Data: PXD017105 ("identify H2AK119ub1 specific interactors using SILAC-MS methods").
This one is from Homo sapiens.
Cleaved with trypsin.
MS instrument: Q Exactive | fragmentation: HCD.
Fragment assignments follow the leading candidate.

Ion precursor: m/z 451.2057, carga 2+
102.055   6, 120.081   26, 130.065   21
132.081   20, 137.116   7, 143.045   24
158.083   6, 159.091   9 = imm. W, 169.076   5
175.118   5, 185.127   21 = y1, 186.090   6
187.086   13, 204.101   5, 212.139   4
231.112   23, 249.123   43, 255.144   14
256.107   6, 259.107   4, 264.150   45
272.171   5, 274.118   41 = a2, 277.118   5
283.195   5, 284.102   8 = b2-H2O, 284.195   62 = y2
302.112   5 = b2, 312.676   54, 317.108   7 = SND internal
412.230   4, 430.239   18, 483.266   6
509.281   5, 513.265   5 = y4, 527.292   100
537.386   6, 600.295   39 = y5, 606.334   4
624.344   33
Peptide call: DWSNDVR[Label:13C(6)15N(4)] [98%]
Modified residues: a heavy SILAC label on R7
Molecular formula: C31[13C]6H54N8[15N]4O14
Theoretical neutral mass: 900.3965 Da
Mass error: +0.4 ppm
Explained intensity: 27%
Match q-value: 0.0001
Organism: Homo sapiens
Residues whose order the peaks leave open: D1-W2, N4-D5